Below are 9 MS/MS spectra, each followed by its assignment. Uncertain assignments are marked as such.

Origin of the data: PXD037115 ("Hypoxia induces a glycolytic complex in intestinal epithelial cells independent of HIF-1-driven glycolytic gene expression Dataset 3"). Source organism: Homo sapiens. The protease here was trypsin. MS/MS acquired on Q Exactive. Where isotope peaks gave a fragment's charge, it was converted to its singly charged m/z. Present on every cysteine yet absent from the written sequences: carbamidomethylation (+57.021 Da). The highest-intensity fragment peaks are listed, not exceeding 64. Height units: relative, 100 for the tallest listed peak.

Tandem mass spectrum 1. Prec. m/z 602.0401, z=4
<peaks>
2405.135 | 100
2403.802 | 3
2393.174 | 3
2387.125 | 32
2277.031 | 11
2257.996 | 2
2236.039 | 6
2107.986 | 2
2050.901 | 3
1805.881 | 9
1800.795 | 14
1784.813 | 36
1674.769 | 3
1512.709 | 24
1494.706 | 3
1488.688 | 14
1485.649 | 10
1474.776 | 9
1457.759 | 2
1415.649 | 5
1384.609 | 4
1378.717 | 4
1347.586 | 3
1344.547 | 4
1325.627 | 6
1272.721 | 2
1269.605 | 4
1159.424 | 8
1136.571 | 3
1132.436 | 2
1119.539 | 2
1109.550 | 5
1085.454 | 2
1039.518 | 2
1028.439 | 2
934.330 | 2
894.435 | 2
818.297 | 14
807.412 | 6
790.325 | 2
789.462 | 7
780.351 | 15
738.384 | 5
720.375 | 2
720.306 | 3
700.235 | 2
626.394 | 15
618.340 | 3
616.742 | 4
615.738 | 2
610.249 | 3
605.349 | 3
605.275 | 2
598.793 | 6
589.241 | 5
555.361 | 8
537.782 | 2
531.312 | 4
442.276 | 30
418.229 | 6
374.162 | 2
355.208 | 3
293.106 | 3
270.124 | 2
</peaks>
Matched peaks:
355.208: y3+
605.349: y5+
720.375: y6+
807.412: y7+
818.297: b7+
1028.439: b9+
1085.454: b10+
1119.539: y10-NH3+
1136.571: y10+
1474.776: y14+
1485.649: b14+
1800.795: b17+
2050.901: b19+
2405.135: precursor+
Putative peptide: AVEHLDDLPGALSELSDLHAHK + a calcium ion in place of two protons (+37.947 Da) (site open), probability 0.40
Observed mass: 2404.131 Da

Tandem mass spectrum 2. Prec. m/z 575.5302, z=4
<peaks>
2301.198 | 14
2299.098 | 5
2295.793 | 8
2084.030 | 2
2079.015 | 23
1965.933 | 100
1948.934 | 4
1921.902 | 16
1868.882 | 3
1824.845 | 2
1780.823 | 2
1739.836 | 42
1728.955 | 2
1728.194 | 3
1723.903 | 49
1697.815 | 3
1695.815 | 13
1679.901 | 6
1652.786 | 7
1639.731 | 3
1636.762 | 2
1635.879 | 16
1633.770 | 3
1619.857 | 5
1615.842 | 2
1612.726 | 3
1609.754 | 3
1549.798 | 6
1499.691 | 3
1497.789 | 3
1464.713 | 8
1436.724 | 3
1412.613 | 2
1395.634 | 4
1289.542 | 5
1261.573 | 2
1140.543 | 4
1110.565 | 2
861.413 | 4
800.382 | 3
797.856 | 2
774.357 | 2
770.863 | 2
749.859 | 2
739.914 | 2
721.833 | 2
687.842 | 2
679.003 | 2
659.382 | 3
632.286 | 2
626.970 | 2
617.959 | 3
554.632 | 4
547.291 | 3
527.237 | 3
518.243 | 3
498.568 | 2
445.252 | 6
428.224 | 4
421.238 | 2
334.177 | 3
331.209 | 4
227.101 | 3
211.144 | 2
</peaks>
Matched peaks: none
Putative peptide: unidentified
Observed mass: 2298.092 Da

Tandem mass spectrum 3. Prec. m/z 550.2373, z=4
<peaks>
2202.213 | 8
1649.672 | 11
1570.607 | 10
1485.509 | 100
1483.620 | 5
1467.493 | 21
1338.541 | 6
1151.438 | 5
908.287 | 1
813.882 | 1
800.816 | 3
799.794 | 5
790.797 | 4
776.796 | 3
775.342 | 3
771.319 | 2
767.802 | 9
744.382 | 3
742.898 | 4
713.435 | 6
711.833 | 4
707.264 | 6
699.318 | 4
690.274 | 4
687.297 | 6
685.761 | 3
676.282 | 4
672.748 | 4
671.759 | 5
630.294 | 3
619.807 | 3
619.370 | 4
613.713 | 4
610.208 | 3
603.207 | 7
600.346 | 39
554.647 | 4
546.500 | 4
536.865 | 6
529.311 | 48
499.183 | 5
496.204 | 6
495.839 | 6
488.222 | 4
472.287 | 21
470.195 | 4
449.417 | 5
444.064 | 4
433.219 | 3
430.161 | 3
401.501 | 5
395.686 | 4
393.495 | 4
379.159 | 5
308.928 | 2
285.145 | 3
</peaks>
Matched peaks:
470.195: b8++
472.287: y4+
529.311: y5+
600.346: y6+
603.207: b10-H2O++
713.435: y7+
767.802: y13++
790.797: b13-H2O++
799.794: b13++
1467.493: b12-H2O+
1485.509: b12+
Putative peptide: EHINLGCDMDFDIAGPSIR plus a calcium ion in place of two protons (+37.947 Da), site not determined, probability 0.40
Observed mass: 2196.920 Da

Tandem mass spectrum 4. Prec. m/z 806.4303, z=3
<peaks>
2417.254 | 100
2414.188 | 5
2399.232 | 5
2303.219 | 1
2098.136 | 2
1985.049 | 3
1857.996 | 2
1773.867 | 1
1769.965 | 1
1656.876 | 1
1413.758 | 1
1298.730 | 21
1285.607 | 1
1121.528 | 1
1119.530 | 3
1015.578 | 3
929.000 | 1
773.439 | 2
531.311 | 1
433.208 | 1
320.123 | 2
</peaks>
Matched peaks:
531.311: y5+
773.439: y7+
1285.607: b12-NH3+
1773.867: b16+
1857.996: y17+
2303.219: y21+
2417.254: precursor+
Putative peptide: NGFIQSLKDDPSVS[Formyl]KEILAEAK, probability 0.10 / NGFIQSLKDDPSVSK[Formyl]EILAEAK, probability 0.10 / NGFIQSLK[Formyl]DDPSVSKEILAEAK, probability 0.05 / NGFIQSLKDDPS[Formyl]VSKEILAEAK, probability 0.05
Observed mass: 2416.269 Da

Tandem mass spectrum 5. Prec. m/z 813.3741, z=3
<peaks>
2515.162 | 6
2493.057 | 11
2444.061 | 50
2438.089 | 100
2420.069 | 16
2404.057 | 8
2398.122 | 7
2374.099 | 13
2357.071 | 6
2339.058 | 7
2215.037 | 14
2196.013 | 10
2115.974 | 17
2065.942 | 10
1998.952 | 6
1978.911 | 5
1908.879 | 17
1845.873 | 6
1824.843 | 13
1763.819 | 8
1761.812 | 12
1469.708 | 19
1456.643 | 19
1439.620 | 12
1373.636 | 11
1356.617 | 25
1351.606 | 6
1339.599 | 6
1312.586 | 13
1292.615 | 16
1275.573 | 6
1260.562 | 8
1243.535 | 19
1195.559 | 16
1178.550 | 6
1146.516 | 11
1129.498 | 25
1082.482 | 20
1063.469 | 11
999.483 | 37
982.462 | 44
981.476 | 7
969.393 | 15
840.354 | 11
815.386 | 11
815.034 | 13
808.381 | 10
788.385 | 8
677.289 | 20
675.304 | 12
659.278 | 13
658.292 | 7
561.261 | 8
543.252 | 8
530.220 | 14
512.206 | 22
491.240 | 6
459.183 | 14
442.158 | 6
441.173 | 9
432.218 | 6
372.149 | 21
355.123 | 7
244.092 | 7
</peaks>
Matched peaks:
244.092: b2+
355.123: b3-NH3+
372.149: b3+
432.218: y3+
441.173: b4-H2O+
442.158: b4-NH3+
459.183: b4+
491.240: y8-H2O++
512.206: b5-H2O+
530.220: b5+
543.252: y4-H2O+
561.261: y4+
659.278: b6-H2O+
675.304: y5+
677.289: b6+
788.385: y6+
840.354: b7+
969.393: b8+
981.476: y8-H2O+
982.462: y8-NH3+
999.483: y8+
1082.482: b9+
1129.498: y9-NH3+
1146.516: y9+
1178.550: b10-NH3+
1195.559: b10+
1243.535: y10+
1292.615: y11-CH4SO+
1339.599: y11-NH3+
1356.617: y11+
1439.620: b12+
1469.708: y12+
1761.812: y14+
1908.879: y15+
2438.089: precursor+
Putative peptide: DQQSAFYEILN[Ammonia-loss]M[Oxidation]PNLNEEQR, probability 0.70
Observed mass: 2437.100 Da

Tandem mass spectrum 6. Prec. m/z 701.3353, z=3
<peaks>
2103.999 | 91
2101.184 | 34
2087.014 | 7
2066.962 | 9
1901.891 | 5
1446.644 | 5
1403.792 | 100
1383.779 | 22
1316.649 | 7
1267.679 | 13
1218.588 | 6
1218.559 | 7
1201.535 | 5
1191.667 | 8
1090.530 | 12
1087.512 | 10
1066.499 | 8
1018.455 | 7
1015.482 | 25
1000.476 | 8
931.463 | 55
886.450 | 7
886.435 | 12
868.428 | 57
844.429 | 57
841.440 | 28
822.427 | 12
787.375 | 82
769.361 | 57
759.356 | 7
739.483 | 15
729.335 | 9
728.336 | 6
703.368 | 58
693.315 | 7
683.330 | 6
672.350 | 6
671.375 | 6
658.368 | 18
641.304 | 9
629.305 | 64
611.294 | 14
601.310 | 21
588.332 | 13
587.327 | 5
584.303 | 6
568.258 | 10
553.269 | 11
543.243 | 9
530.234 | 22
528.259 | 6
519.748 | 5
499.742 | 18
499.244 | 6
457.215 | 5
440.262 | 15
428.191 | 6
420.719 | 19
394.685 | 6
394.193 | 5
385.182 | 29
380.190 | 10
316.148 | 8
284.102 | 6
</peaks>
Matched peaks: none
Putative peptide: none found
Observed mass: 2100.984 Da

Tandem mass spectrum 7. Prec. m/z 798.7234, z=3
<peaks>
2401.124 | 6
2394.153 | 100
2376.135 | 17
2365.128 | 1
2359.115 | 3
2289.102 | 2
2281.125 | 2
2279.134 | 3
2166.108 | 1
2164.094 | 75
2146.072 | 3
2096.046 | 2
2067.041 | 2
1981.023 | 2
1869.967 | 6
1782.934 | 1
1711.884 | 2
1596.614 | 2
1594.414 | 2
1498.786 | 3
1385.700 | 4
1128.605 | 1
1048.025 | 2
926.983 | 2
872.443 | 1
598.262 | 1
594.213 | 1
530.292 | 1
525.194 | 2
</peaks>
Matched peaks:
525.194: b5+
530.292: y5+
594.213: b6-H2O+
872.443: y8+
1128.605: y10+
1385.700: y13+
1498.786: y14+
1711.884: y16+
1782.934: y17+
1869.967: y18+
2067.041: y20+
2146.072: y21-H2O+
2164.094: y21+
2279.134: y22+
2394.153: precursor+
Putative peptide: DDPS[Dehydrated]QSANVLGEAQKLNDSQAPK, probability 0.55 / DD[Dehydrated]PSQSANVLGEAQKLNDSQAPK, probability 0.15 / D[Dehydrated]DPSQSANVLGEAQKLNDSQAPK, probability 0.10 / DDPSQS[Dehydrated]ANVLGEAQKLNDSQAPK, probability 0.05
Observed mass: 2393.148 Da

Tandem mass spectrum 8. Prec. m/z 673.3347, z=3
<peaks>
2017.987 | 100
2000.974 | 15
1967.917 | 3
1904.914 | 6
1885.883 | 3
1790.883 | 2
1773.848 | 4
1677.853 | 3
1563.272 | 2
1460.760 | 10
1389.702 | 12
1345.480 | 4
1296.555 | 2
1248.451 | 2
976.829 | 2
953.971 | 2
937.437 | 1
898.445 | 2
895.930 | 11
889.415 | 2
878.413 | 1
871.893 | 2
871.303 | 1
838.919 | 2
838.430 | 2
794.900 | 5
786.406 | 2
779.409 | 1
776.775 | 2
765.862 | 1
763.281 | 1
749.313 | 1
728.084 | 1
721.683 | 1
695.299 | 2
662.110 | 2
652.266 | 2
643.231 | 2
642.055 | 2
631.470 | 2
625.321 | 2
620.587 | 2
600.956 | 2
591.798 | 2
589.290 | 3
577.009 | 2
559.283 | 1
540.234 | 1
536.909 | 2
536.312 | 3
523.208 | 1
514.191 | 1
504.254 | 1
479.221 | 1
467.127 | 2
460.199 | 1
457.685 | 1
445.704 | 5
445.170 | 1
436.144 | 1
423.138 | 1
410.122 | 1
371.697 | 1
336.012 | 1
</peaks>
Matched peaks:
445.170: internal NDSQ
536.312: y4+
540.234: b5-H2O+
559.283: y15+++
779.409: y6+
786.406: y14-NH3++
794.900: y14++
838.430: y15++
895.930: y16++
1389.702: y12+
1460.760: y13+
1773.848: y16-NH3+
1790.883: y16+
1904.914: y17+
2017.987: precursor+
Putative peptide: LNDSQAPKADAQQN[Deamidated]KFNK, probability 0.40 / LNDSQAPKADAQQ[Deamidated]NKFNK, probability 0.35 / LNDSQAPKADAQQNKFN[Deamidated]K, probability 0.10
Observed mass: 2016.982 Da

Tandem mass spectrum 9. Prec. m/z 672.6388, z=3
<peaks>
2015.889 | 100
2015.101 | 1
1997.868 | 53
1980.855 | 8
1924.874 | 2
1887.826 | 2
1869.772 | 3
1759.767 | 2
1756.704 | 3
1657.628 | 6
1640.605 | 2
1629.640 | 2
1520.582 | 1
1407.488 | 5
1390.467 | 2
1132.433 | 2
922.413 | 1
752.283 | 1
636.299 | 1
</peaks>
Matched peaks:
752.283: b13-NH3++
922.413: y7+
1390.467: b12-NH3+
1407.488: b12+
1520.582: b13+
1629.640: a14+
1640.605: b14-NH3+
1657.628: b14+
1756.704: b15+
1759.767: y15+
1869.772: b16+
1887.826: y16+
2015.889: precursor+
Putative peptide: QQTQHAVEGDCDIHVLK with a potassium ion in place of a proton (+37.956 Da); the site is not settled, probability 0.40
Observed mass: 2014.895 Da